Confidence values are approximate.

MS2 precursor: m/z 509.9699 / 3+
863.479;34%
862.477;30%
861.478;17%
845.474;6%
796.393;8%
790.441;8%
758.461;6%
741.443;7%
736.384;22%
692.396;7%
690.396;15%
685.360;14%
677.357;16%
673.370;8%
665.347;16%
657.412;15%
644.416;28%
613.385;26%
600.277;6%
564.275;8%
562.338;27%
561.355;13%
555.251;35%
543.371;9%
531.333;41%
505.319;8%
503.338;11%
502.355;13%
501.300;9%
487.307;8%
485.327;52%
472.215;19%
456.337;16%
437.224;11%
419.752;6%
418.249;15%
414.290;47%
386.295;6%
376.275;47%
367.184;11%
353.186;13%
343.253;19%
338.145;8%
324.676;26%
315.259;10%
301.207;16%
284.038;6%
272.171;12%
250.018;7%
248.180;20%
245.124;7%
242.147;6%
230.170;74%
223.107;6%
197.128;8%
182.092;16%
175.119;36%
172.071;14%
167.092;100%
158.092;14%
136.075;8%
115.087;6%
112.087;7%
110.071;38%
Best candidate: (tmt)-STLIH(cam)QGEK(tmt) (fairly confident)
Calculated mass: 1526.8822 Da; Mass error: +3.7 ppm; Matched intensity: 28%; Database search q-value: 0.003; Stretches of unproven order: S1-T2
Marked peaks: 110.071 (immonium H), 230.170 (tag ion), 376.275 (y1), 418.249 (b2), 419.752 (b5^2), 487.307 (y2-H2O), 503.338 (a3), 505.319 (y2), 531.333 (b3), 562.338 (y3), 644.416 (b4), 673.370 (y4-NH3), 690.396 (y4)

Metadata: For digestion, trypsin was used.